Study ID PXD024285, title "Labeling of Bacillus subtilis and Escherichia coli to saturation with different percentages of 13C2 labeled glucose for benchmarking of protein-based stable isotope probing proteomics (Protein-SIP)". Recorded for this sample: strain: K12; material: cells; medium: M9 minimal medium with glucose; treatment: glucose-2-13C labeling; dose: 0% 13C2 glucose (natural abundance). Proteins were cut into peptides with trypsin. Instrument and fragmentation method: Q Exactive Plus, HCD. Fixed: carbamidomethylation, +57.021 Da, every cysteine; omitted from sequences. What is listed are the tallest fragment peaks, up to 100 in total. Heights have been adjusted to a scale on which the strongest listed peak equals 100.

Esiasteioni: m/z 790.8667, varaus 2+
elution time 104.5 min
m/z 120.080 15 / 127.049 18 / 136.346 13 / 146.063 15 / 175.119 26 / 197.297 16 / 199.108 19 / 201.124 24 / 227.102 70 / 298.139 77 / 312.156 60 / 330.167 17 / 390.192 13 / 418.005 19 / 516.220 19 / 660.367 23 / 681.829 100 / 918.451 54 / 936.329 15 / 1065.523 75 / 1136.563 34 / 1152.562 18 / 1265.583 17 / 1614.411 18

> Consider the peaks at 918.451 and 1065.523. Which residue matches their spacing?
The match is phenylalanine (F): gap 147.072, residue mass 147.068.

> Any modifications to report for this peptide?
None to report.

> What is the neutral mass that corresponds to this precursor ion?
The calculation (m/z − 1.00728) × 2 returns 1579.719 Da.

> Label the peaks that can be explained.
120.08,Imm-F
175.12,y1
199.11,internal PE-CO
227.10,internal PE
298.14,internal PEA
660.37,y6
681.83,y12++
918.45,y8
1065.52,y9
1136.56,y10

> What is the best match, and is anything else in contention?
MSPEAFEESVDAIR
Chance of being right: 99%
Other contenders: none close